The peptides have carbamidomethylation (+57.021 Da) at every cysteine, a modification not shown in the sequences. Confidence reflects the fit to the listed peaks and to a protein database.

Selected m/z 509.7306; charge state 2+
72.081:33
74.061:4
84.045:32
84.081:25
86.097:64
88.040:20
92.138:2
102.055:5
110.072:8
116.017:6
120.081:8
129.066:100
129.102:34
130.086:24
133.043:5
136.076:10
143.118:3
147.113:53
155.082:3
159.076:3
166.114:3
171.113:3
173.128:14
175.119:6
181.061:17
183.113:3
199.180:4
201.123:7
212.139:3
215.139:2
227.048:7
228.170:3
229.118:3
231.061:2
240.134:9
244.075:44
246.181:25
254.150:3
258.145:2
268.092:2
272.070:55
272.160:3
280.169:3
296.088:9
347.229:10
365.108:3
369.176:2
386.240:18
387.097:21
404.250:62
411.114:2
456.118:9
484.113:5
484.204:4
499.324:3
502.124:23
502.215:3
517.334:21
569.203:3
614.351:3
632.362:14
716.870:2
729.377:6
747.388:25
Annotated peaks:
mz,ion
147.113,y1
246.181,y2
347.229,y3
404.250,y4
517.334,y5
632.362,y6
747.388,y7
272.070,b2
387.097,b3
502.124,b4
129.102,y1-H2O
130.086,y1-NH3
228.170,y2-H2O
386.240,y4-H2O
499.324,y5-H2O
614.351,y6-H2O
729.377,y7-H2O
484.113,b4-H2O
84.045,a1
244.075,a2
143.118,internal IG-CO
159.076,internal GT
171.113,internal IG
173.128,internal TV-CO
183.113,internal TV-H2O
201.123,internal TV
229.118,internal DI
231.061,internal DD
240.134,internal GTV-H2O
254.150,internal IGT-H2O
258.145,internal GTV
272.160,internal IGT
72.081,immonium V
74.061,immonium T
84.081,immonium K-NH3
86.097,immonium L/I
88.040,immonium D
133.043,immonium C(cam)
Assignment: (pyro)-QCDDIGTVK
ID confidence: very high
Lower-ranked matches: none
Modified residues: cyclisation to pyroglutamate on the N-terminus; Precursor error: +2.9 ppm; Matched intensity: 75%; Cleavages seen: 7 of 8; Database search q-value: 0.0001; Stretches of unproven order: Q1-C2

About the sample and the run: Sample details: organism: SEM1b microbial consortium (Ruminiclostridium thermocellum, Coprothermobacter proteolyticus, Methanothermobacter thermautotrophicus and others); material: cells from culture; medium: spruce cellulose medium; time: 23 h. The protease here was trypsin. Peptides were fragmented with HCD and the spectra were recorded on Q Exactive.